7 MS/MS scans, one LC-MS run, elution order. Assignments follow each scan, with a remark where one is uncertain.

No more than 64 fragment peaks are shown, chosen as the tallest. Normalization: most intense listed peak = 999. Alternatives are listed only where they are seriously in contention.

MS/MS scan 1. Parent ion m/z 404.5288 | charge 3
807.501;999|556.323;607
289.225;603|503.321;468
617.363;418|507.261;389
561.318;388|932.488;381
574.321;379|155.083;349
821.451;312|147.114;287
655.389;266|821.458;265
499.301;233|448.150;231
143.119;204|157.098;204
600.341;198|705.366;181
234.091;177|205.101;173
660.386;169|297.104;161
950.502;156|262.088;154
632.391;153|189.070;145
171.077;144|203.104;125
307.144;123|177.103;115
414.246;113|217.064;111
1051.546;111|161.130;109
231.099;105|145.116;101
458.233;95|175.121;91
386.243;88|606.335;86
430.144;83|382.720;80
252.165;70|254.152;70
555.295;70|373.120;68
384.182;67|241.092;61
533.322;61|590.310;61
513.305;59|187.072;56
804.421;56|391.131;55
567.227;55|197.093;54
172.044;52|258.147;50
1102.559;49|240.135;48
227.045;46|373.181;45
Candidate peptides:
1. C(cam)TEGFNVDK(me)K	fair
2. C(cam)TEGFNVDKK(me)	speculative
Localization is not certain.
Species: Homo sapiens
Peak assignments (best match):
- y2++, 145.116
- y1, 147.114
- a2, 234.091
- y4++, 252.165
- b2, 262.088
- y2, 289.225
- b3-H2O, 373.120
- y6++, 382.720
- y3-H2O, 386.243
- b3, 391.131
- b4-H2O, 430.144
- b4, 448.150
- y4, 503.321
- y5-NH3, 600.341
- y5, 617.363
- y7-NH3, 804.421
- y7, 821.451
- y8-H2O, 932.488
- y8, 950.502
- y9, 1051.546

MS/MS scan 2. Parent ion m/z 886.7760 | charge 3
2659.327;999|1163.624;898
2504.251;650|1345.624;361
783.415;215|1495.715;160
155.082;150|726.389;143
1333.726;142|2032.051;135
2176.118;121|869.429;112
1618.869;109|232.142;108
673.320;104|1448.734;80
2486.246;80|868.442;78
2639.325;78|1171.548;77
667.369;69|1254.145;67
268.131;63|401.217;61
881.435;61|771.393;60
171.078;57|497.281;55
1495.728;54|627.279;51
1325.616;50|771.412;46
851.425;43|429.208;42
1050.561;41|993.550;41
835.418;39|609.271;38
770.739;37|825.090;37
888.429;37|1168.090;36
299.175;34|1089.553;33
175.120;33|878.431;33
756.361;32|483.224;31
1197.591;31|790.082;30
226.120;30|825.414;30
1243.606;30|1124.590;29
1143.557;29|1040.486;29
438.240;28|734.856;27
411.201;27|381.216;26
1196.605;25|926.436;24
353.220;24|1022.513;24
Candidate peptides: not identified

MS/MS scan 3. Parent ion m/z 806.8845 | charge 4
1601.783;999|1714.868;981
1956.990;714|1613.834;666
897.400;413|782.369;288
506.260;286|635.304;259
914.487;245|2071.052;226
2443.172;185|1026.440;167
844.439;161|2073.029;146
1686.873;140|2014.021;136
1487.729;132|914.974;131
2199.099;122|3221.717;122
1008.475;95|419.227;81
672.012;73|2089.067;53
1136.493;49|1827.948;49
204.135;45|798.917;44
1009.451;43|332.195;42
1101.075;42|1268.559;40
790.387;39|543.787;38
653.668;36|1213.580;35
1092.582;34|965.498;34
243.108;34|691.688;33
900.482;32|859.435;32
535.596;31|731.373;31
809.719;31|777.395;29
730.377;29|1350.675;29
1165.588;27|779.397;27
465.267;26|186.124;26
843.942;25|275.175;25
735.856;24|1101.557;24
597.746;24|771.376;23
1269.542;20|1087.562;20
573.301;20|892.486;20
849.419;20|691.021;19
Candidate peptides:
1. (cam)-MRLEKEIETYHNLLEGGQEDFESSGAGK	fair
Peak assignments:
- y2-H2O, 186.124
- y2, 204.135
- internal GGQ, 243.108
- y3, 275.175
- y4, 332.195
- y5, 419.227
- y6, 506.260
- b8++, 543.787
- y12-NH3++, 597.746
- y7, 635.304
- b16+++, 672.012
- b17+++, 691.021
- b11-NH3++, 735.856
- y8, 782.369
- b6, 844.439
- b13-NH3++, 849.419
- y9, 897.400
- b14++, 914.487
- y10, 1026.440
- y11-H2O, 1136.493
- b20-NH3++, 1213.580
- y13, 1268.559
- b10, 1350.675
- b11, 1487.729
- b12, 1601.783
- a13, 1686.873
- b13, 1714.868
- b14, 1827.948
- b15, 1956.990
- b16, 2014.021
- b17, 2071.052
- b18, 2199.099
- b20, 2443.172

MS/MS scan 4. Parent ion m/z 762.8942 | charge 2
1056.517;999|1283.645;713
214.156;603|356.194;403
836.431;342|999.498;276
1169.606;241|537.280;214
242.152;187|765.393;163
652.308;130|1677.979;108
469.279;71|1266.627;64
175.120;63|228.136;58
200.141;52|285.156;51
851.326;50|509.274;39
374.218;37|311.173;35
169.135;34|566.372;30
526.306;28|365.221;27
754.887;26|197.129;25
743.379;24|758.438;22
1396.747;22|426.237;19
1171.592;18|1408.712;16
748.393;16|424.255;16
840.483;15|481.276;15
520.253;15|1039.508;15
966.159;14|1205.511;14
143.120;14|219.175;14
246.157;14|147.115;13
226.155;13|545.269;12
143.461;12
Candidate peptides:
1. (cam)-ALNLGYALDYAQR	tentative
Peak assignments:
- y1, 175.120
- internal LN-CO, 200.141
- a2, 214.156
- internal LN, 228.136
- b2, 242.152
- internal NLG, 285.156
- b3, 356.194
- y3, 374.218
- b4, 469.279
- b5-NH3, 509.274
- y4-NH3, 520.253
- b5, 526.306
- y4, 537.280
- y5, 652.308
- b7-NH3, 743.379
- y6, 765.393
- y7, 836.431
- y8, 999.498
- y9, 1056.517
- y10, 1169.606
- y11-NH3, 1266.627
- y11, 1283.645

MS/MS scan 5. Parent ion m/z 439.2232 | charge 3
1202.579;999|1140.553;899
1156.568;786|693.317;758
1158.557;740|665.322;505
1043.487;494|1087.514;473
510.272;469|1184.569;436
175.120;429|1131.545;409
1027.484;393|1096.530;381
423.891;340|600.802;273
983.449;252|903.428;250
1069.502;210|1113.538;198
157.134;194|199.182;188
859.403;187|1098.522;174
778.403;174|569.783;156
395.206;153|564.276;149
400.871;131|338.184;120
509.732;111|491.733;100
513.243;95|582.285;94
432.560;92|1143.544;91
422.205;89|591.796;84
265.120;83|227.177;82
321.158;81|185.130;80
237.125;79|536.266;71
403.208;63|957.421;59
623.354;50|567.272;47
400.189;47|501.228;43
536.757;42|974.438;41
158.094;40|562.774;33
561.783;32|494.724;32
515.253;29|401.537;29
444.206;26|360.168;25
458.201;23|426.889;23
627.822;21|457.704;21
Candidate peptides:
1. LALDIEIATYR plus a calcium ion in place of two protons (+37.947 Da), site not determined	tentative
2. LALDLEIATYR + a calcium ion in place of two protons (+37.947 Da) (site open)	tentative
I/L variants: identical fragment masses.
Peak assignments (best match):
- a2, 157.134
- y1-NH3, 158.094
- y1, 175.120
- b2, 185.130
- y2-NH3, 321.158
- y2, 338.184
- y3-NH3, 422.205
- y8++, 509.732
- y4, 510.272
- y5, 623.354
- a6, 665.322
- b6, 693.317
- y7, 903.428
- y9-H2O, 1113.538
- y9, 1131.545
- y10-H2O, 1184.569
- y10, 1202.579

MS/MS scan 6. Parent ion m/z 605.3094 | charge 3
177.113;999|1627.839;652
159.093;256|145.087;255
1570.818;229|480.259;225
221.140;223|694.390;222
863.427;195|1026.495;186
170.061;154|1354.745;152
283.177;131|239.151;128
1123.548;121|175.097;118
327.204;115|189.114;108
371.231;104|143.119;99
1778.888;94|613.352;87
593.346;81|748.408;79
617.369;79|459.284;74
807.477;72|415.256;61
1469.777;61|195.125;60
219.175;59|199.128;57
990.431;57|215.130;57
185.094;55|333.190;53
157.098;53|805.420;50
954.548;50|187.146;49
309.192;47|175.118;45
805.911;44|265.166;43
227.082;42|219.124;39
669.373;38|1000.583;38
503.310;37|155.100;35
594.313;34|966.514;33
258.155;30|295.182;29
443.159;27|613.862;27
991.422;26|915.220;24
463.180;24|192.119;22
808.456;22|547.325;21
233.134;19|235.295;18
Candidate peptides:
1. WGTDEEK(me)FITIFGTR	fair
2. WGTDEE(me)KFITIFGTR	speculative
Localization is not certain.
Species: Homo sapiens
Peak assignments (best match):
- imm W, 159.093
- y1, 175.118
- y2-H2O, 258.155
- y3, 333.190
- y4, 480.259
- y5, 593.346
- y10++, 613.352
- y6, 694.390
- y14-H2O++, 805.420
- y14-NH3++, 805.911
- y7, 807.477
- y8, 954.548
- b8-NH3, 990.431
- y11, 1354.745
- y12, 1469.777
- y13, 1570.818
- y14, 1627.839

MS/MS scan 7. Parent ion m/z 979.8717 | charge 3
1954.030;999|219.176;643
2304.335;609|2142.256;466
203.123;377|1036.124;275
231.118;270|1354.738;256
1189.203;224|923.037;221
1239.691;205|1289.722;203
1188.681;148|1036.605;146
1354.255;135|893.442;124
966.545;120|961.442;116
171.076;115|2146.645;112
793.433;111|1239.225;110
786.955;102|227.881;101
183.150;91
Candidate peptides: no peptide assigned

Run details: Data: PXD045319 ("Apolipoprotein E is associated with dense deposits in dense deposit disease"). Organism of origin: Homo sapiens. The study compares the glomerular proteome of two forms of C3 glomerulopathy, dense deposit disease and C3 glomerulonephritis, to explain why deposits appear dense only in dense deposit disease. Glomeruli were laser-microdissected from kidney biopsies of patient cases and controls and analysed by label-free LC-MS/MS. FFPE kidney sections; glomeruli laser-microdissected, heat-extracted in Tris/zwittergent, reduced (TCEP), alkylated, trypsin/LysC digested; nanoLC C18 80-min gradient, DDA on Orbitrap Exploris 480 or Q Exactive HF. Enzyme used for proteolysis: trypsin.